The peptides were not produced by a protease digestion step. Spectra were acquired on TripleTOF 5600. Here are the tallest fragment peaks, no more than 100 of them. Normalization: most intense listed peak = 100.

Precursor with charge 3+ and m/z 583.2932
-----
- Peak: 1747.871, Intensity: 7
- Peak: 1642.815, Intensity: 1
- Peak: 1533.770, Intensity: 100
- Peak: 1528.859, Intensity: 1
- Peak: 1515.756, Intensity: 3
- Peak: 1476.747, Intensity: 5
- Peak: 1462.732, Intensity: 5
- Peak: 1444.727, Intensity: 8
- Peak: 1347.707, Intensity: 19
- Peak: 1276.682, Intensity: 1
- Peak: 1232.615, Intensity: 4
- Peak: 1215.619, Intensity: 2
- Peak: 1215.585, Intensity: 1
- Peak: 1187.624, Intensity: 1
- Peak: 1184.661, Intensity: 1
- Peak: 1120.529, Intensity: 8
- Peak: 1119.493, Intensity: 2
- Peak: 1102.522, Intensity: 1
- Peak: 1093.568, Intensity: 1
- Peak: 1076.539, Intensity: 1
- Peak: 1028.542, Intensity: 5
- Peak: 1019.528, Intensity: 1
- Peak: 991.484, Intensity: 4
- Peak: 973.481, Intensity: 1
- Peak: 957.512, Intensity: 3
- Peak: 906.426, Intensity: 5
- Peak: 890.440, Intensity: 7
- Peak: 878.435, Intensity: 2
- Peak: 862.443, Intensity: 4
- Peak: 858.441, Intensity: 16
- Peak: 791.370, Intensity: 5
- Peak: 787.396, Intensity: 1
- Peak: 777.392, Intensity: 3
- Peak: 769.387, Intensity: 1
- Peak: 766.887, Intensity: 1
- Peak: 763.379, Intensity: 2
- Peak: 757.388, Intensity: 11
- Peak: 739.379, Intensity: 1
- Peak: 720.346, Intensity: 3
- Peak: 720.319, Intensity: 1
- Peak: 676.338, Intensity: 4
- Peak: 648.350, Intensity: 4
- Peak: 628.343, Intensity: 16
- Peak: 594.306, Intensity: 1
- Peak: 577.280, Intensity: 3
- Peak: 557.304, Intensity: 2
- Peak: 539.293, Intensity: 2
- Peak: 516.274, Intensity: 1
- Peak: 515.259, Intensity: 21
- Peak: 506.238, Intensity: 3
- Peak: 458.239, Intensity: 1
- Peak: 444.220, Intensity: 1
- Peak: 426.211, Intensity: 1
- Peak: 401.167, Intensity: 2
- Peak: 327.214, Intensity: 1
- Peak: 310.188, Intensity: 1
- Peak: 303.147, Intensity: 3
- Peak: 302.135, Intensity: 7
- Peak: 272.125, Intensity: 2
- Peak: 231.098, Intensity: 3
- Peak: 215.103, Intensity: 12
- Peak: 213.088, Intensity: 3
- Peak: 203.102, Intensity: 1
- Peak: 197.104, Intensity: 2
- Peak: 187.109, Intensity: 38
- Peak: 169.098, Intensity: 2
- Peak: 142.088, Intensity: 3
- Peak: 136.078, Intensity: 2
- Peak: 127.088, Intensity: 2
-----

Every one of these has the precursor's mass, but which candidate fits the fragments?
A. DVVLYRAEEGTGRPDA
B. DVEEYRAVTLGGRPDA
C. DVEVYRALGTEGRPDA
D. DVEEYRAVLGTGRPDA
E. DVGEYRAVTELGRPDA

E, sequence DVGEYRAVTELGRPDA.

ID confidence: 99%
Fragment ions: 136.08 -> imm Y, 187.11 -> a2, 203.10 -> internal TE-CO, 213.09 -> internal PD, 215.10 -> b2, 231.10 -> internal TE, 272.13 -> b3, 302.14 -> y3, 327.21 -> internal RAV, 401.17 -> b4, 426.21 -> internal GRPD, 458.24 -> y4, 506.24 -> internal GEYR, 515.26 -> y5, 628.34 -> y6, 739.38 -> y7-H2O, 757.39 -> y7, 763.38 -> a7, 791.37 -> b7, 858.44 -> y8, 862.44 -> a8, 890.44 -> b8, 957.51 -> y9, 973.48 -> b9-H2O, 991.48 -> b9, 1028.54 -> y10, 1102.52 -> b10-H2O, 1120.53 -> b10, 1347.71 -> y12, 1476.75 -> y13, 1515.76 -> y14-H2O, 1533.77 -> y14, 1747.87 -> precursor